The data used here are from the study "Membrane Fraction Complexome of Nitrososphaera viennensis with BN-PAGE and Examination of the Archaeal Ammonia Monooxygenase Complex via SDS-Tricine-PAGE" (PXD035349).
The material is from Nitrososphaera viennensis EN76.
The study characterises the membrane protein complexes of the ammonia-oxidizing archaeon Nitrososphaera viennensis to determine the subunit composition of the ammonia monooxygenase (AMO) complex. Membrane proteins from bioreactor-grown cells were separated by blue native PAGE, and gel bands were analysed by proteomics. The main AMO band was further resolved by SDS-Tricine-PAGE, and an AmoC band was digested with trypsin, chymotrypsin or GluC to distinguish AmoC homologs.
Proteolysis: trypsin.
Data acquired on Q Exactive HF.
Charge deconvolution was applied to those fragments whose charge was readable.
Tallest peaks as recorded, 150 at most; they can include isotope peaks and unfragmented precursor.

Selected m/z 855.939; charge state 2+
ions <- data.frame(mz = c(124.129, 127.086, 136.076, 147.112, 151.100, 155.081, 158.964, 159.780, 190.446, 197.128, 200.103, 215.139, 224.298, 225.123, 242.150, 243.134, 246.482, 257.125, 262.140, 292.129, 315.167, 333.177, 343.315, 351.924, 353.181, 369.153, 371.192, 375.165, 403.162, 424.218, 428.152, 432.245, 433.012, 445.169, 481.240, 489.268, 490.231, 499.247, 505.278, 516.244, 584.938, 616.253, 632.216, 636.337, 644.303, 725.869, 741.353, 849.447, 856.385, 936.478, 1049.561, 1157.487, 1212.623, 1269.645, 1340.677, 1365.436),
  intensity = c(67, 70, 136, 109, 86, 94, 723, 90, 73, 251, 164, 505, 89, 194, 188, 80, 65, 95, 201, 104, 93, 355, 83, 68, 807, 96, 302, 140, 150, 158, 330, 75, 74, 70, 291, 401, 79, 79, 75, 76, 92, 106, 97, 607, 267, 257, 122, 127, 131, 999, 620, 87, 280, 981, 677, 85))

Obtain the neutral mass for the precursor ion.
The calculation (m/z − 1.00728) × 2 returns 1709.863 Da.

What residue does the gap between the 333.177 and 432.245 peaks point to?
Gap of 99.068 observed, consistent with residue mass 99.068 for valine (V).

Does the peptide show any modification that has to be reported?
No, there is none to report.

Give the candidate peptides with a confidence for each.
- EIQAGYISNVFGVADK [very high, 99%]

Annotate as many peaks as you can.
{"936.48": "y9", "1269.65": "y12", "353.18": "b3-H2O", "1340.68": "y13", "1049.56": "y10", "636.34": "y6", "215.14": "a2", "489.27": "y5", "333.18": "y3", "371.19": "b3", "481.24": "b5-H2O", "1212.62": "y11", "644.30": "b6-H2O", "725.87": "y14-H2O++", "262.14": "y2", "225.12": "b2-H2O", "242.15": "internal IQ", "200.10": "internal QA", "424.22": "b4-H2O", "136.08": "imm(Y)", "849.45": "y8", "147.11": "y1", "292.13": "internal AGY", "257.13": "internal QAG", "315.17": "y3-H2O", "243.13": "b2", "499.25": "b5", "432.25": "y4"}

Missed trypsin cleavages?
The peptide contains none.

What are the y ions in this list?
y1, y2, y3, y4, y5, y6, y8, y9, y10, y11, y12 and y13.

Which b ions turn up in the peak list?
b2, b3 and b5.